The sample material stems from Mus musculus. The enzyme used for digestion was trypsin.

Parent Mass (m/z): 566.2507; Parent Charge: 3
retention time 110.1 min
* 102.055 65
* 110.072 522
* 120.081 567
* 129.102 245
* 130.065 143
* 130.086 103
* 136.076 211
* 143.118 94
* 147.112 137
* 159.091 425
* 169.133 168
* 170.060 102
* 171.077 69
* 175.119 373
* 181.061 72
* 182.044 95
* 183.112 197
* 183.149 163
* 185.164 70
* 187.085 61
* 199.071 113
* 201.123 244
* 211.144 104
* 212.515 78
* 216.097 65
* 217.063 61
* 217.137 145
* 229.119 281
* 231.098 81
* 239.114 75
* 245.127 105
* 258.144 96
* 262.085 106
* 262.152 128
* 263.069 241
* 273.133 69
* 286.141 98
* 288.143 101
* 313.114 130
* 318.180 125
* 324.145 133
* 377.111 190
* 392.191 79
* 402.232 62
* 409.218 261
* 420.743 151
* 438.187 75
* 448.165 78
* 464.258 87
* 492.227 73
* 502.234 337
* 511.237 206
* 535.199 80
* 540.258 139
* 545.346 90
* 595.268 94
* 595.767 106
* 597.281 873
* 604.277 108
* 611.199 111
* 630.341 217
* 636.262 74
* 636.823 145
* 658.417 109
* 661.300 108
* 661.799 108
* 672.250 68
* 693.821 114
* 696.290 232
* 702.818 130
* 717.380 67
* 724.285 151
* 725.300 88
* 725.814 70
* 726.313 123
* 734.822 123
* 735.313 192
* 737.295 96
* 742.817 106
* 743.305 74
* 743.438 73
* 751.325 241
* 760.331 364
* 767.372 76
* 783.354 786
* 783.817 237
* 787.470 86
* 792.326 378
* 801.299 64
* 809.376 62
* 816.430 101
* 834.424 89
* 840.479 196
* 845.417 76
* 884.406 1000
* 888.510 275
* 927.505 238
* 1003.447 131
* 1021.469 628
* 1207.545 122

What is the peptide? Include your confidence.
IDM[+15.9949]NWHTWGMFSR, secure

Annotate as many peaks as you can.
y7 = 884.406 | y5 = 597.281 | y6 = 783.354 | y8 = 1021.469 | Imm-F = 120.081 | Imm-H = 110.072 | Imm-W = 159.091 | y12^2 = 792.326 | y1 = 175.119 | y12-CH4SO^2 = 760.331 | y8-H2O^2 = 502.234 | b2 = 229.119 | y3 = 409.218 | a2 = 201.123 | internal-DM[+15.9949] = 263.069 | y12-NH3^2 = 783.817 | y8^2 = 511.237 | internal-DM[+15.9949]N = 377.111 | y4 = 540.258 | internal-WH = 324.145 | y8-H2O = 1003.447 | y11-CH4SO^2 = 702.818 | y2 = 262.152 | y11^2 = 734.822 | y11-NH3^2 = 726.313 | y9 = 1207.545 | y10^2 13C = 661.799 | y9^2 = 604.277 | y10^2 = 661.300 | y9-NH3^2 = 595.767 | internal-M[+15.9949]N = 262.085 | y2-NH3 = 245.127 | y9-H2O^2 = 595.268 | internal-M[+15.9949]NW = 448.165 | internal-HT = 239.114 | internal-NWH = 438.187 | b10-NH3^2 = 636.262 | y11-H2O^2 = 725.814

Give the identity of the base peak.
m/z 884.406 is y7: the last 7 residues (TWGMFSR), charge 1+.

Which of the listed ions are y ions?
y1, y2, y3, y4, y5, y6, y7, y8, y9, y10, y11 and y12.